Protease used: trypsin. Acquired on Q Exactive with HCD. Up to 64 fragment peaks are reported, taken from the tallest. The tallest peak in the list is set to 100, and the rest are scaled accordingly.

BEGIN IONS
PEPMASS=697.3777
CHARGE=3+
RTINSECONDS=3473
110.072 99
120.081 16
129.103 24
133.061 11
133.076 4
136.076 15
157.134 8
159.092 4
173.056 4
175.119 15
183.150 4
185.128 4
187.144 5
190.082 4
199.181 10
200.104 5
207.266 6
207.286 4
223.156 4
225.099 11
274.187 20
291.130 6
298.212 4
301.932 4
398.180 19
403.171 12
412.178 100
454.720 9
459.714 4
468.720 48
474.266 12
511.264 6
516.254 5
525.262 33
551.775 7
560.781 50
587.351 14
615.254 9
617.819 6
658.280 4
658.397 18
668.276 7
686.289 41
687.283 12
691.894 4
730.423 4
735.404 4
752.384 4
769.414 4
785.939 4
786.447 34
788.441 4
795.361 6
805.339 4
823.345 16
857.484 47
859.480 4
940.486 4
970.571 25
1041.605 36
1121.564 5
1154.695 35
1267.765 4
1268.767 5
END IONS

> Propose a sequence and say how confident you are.
HSFNEAHILAIAQAIAEVR [almost certain, 99%]

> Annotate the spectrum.
110.072  imm. H
120.081  imm. F
157.134  int. LA-CO
175.119  y1
185.128  int. LA
200.104  int. AQ
225.099  b2
274.187  y2
298.212  int. ILA
403.171  b7-H2O^2+
412.178  b7^2+
459.714  b8-H2O^2+
468.720  b8^2+
474.266  y4
516.254  b9-H2O^2+
525.262  b9^2+
551.775  b10-H2O^2+
560.781  b10^2+
587.351  y5
615.254  b5
668.276  b6-H2O
686.289  b6
752.384  b14^2+
769.414  y7-NH3
786.447  y7
805.339  b7-H2O
823.345  b7
857.484  y8
970.571  y9
1041.605  y10
1154.695  y11
1267.765  y12
1268.767  y12 isotope

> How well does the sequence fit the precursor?
m/z calculated: 697.3762. Resulting error: +2.1 ppm.